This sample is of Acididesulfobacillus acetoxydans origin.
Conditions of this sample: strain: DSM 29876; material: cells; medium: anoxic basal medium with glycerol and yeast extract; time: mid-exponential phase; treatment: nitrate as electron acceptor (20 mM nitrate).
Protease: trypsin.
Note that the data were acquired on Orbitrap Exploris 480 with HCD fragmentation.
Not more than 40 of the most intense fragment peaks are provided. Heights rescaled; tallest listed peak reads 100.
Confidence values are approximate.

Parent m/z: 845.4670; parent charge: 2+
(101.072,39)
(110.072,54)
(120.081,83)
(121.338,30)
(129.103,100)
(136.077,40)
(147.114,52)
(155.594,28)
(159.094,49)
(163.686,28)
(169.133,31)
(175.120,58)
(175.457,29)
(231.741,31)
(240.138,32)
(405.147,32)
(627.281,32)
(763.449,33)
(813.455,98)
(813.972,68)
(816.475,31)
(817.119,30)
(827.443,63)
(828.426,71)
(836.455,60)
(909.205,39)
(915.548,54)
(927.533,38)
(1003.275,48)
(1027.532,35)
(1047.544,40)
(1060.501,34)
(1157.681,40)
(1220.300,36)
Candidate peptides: {"M[Oxidation]QEKEIVADVLTGLK": 0.90}
Formula: C73H128N18O25S
Mass error: +10.4 ppm
Intensity explained: 28%
Bond coverage: 6 of 14
Protein match: Coat F domain (DEACI_2870, A0A8S0XYI2)
Fragment ions: 147.114: y1; 816.475: y8; 915.548: y9; 1157.681: y11; 405.147: b3; 1060.501: b9; 129.103: y1-18; 836.455: precursor-18^2; 101.072: immonium Q